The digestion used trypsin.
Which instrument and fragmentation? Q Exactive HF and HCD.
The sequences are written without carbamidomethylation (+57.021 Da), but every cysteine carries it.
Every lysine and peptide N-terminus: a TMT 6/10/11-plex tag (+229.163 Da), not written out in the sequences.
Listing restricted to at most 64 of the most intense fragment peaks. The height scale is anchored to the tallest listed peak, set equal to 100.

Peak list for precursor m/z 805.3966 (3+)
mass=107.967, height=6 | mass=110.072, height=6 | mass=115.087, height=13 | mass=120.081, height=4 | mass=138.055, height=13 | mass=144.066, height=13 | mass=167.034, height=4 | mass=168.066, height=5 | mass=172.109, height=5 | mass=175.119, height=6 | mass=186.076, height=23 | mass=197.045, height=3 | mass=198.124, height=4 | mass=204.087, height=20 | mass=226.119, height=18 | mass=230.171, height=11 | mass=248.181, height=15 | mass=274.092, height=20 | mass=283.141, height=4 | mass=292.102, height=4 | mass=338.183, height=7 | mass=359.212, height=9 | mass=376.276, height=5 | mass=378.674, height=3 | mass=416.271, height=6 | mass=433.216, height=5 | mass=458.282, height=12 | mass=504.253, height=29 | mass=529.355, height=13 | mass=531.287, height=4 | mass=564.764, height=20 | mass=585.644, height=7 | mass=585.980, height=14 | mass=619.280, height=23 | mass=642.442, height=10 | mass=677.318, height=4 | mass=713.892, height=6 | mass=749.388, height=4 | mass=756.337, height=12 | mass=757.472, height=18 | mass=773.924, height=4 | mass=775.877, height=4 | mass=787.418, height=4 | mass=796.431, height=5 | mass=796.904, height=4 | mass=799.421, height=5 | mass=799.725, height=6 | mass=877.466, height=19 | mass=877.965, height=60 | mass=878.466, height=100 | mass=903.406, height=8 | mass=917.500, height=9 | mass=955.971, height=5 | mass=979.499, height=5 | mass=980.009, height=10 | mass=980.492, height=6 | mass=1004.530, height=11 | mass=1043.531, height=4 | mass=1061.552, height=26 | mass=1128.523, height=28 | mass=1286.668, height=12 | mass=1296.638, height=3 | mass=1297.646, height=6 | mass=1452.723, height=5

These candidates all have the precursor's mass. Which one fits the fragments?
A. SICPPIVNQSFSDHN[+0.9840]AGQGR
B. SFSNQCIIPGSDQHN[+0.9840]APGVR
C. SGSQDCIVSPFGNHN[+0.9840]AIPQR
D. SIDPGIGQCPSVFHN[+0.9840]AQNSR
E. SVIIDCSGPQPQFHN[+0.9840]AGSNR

E, which is SVIIDCSGPQPQFHN[+0.9840]AGSNR. How many b and y ions does each candidate match? 1 for A, 1 for B, 2 for C, 3 for D and 19 for E.

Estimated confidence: 99%
Fragment assignments: 175.119 (y1) | 433.216 (y4) | 504.253 (y5) | 619.280 (y6) | 756.337 (y7) | 378.674 (y7²⁺) | 903.406 (y8) | 1128.523 (y10) | 564.764 (y10²⁺) | 677.318 (y12²⁺) | 416.271 (b2) | 529.355 (b3) | 642.442 (b4) | 757.472 (b5) | 917.500 (b6) | 1004.530 (b7) | 1061.552 (b8) | 1286.668 (b10) | 955.971 (b15²⁺) | 1043.531 (b8-H2O) | 799.725 (precursor-NH3³⁺) | 283.141 (int. GPQ) | 110.072 (imm H) | 120.081 (imm F) | 230.171 (intact tag)